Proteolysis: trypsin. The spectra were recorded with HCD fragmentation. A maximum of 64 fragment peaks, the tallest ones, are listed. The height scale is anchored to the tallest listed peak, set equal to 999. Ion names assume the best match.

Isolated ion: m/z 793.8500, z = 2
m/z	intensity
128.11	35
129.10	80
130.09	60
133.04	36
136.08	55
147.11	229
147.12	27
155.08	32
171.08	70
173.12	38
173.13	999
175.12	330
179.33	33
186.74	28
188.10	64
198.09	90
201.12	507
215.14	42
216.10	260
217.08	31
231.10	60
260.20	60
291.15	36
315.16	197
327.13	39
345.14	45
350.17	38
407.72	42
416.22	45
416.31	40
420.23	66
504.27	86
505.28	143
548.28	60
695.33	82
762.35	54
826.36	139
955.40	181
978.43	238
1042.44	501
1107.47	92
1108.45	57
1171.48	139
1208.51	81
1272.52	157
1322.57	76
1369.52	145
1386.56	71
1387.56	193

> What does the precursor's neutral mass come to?
Taking the proton mass 1.00728 off the m/z and then multiplying by 2 gives 1585.685 Da.

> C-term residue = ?
That is lysine (K).

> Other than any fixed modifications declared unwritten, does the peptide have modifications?
Yes. What should be reported: oxidation on M9 and carbamidomethylation on C11.

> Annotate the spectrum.
147.11	y1
260.20	y2
420.23	y3
548.28	y4
695.33	y5
826.36	y6
955.40	y7
1042.44	y8
1171.48	y9
1272.52	y10
1386.56	y11
201.12	b2
315.16	b3
416.22	b4
129.10	y1-18
130.09	y1-17
978.43	y8-64
1107.47	y9-64
1322.57	y11-64
1369.52	y11-17
173.13	a2
188.10	internal-NT-28
198.09	internal-NT-18
216.10	internal-NT
217.08	internal-ES
231.10	internal-TE
327.13	internal-NTE-18
345.14	internal-NTE
133.04	Imm-C(cam)

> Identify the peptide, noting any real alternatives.
TVNTESEMM[+15.9949]QC[+57.0215]LK
Assignment confidence: 90%
Next best: TVNTESEM[+15.9949]MQC[+57.0215]LK, 5%
Too few site-determining ions to place the modification firmly.

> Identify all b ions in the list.
b2, b3 and b4.

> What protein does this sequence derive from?
Kinesin-like protein KIF21A (KIF21A, Q7Z4S6), residues 194 to 206.

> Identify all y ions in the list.
y1, y2, y3, y4, y5, y6, y7, y8, y9, y10 and y11.